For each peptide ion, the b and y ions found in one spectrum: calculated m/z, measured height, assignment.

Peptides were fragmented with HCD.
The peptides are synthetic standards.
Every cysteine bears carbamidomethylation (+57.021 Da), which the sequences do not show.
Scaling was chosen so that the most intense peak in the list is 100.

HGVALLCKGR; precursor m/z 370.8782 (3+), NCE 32
[
1. 175.119 | 17% y1
2. 180.621 | 2% y3²⁺
3. 195.088 | 22% b2
4. 232.140 | 30% y2
5. 260.637 | 12% y4²⁺
6. 294.156 | 30% b3
7. 317.179 | 6% y5²⁺
8. 360.235 | 44% y3
9. 365.193 | 88% b4
10. 373.721 | 4% y6²⁺
11. 409.239 | 4% y7²⁺
12. 478.277 | 68% b5
13. 487.284 | 3% y9²⁺
14. 520.266 | 100% y4
15. 591.361 | 7% b6
16. 633.350 | 35% y5
17. 746.434 | 7% y6
18. 817.471 | 9% y7
]

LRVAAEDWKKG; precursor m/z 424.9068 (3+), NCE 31
[
1. 185.134 | 2% b3²⁺
2. 204.134 | 34% y2
3. 220.653 | 8% b4²⁺
4. 256.171 | 6% b5²⁺
5. 259.658 | 57% y4²⁺
6. 270.192 | 16% b2
7. 317.171 | 24% y5²⁺
8. 320.692 | 3% b6²⁺
9. 332.229 | 34% y3
10. 369.261 | 22% b3
11. 381.693 | 5% y6²⁺
12. 417.211 | 5% y7²⁺
13. 440.298 | 75% b4
14. 452.730 | 3% y8²⁺
15. 502.264 | 2% y9²⁺
16. 511.335 | 100% b5
17. 518.309 | 28% y4
18. 633.336 | 26% y5
19. 640.378 | 26% b6
20. 755.405 | 49% b7
21. 762.378 | 8% y6
22. 833.415 | 4% y7
23. 904.452 | 2% y8
24. 941.484 | 2% b8
]

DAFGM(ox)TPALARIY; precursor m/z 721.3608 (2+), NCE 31
[
1. 187.071 | 9% b2
2. 334.140 | 6% b3
3. 391.161 | 10% b4
4. 402.242 | 6% y7²⁺
5. 452.766 | 2% y8²⁺
6. 522.303 | 18% y4
7. 538.197 | 7% b5
8. 635.388 | 8% y5
9. 639.244 | 5% b6
10. 706.425 | 7% y6
11. 803.477 | 100% y7
12. 904.525 | 41% y8
13. 920.418 | 2% b9
14. 1051.560 | 10% y9
15. 1108.582 | 30% y10
]

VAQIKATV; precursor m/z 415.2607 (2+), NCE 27
[
1. 118.086 | 32% y1
2. 171.113 | 100% b2
3. 219.134 | 14% y2
4. 290.171 | 2% y3
5. 299.171 | 31% b3
6. 330.208 | 15% y6²⁺
7. 356.721 | 4% b7²⁺
8. 365.727 | 11% y7²⁺
9. 412.255 | 6% b4
10. 418.266 | 74% y4
11. 531.350 | 93% y5
12. 540.350 | 2% b5
13. 611.388 | 11% b6
14. 659.409 | 91% y6
15. 712.435 | 28% b7
16. 730.446 | 90% y7
]

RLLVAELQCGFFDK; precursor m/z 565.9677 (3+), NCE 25
[
1. 147.113 | 7% y1
2. 262.140 | 12% y2
3. 270.192 | 1% b2
4. 277.195 | 2% b5²⁺
5. 341.716 | 7% b6²⁺
6. 383.277 | 8% b3
7. 387.168 | 8% y6²⁺
8. 398.258 | 10% b7²⁺
9. 409.208 | 12% y3
10. 451.197 | 7% y7²⁺
11. 462.287 | 3% b8²⁺
12. 482.345 | 28% b4
13. 507.739 | 6% y8²⁺
14. 542.303 | 3% b9²⁺
15. 553.382 | 32% b5
16. 556.277 | 5% y4
17. 613.298 | 28% y5
18. 682.425 | 100% b6
19. 773.329 | 48% y6
20. 795.509 | 21% b7
21. 901.387 | 16% y7
22. 923.567 | 7% b8
23. 1014.471 | 4% y8
24. 1143.514 | 1% y9
]

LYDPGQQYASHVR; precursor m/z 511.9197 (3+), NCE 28
[
1. 175.119 | 5% y1
2. 274.187 | 2% y2
3. 277.155 | 11% b2
4. 285.161 | 2% y5²⁺
5. 392.182 | 13% b3
6. 411.246 | 3% y3
7. 494.752 | 2% y8²⁺
8. 498.278 | 7% y4
9. 523.262 | 8% y9²⁺
10. 569.315 | 12% y5
11. 571.789 | 100% y10²⁺
12. 629.302 | 35% y11²⁺
13. 710.834 | 9% y12²⁺
14. 732.379 | 14% y6
15. 860.437 | 10% y7
16. 988.496 | 3% y8
17. 1045.517 | 4% y9
]

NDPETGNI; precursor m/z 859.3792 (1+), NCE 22
[
1. 230.077 | 1% b2
2. 327.130 | 2% b3
3. 404.214 | 10% y4
4. 456.173 | 12% b4
5. 557.220 | 20% b5
6. 614.242 | 15% b6
7. 630.309 | 100% y6
8. 728.285 | 28% b7
9. 745.336 | 6% y7
]

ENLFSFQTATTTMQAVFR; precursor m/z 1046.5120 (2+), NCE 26
[
1. 175.119 | 19% y1
2. 244.093 | 34% b2
3. 322.187 | 45% y2
4. 357.177 | 60% b3
5. 421.256 | 20% y3
6. 492.293 | 28% y4
7. 504.245 | 20% b4
8. 591.277 | 13% b5
9. 620.352 | 28% y5
10. 738.346 | 8% b6
11. 751.392 | 21% y6
12. 852.440 | 38% y7
13. 866.404 | 13% b7
14. 868.427 | 6% y15²⁺
15. 924.969 | 14% y16²⁺
16. 953.487 | 52% y8
17. 967.452 | 7% b8
18. 1038.489 | 33% b9
19. 1054.535 | 90% y9
20. 1125.572 | 78% y10
21. 1226.620 | 100% y11
22. 1354.678 | 65% y12
23. 1501.747 | 31% y13
24. 1588.779 | 34% y14
]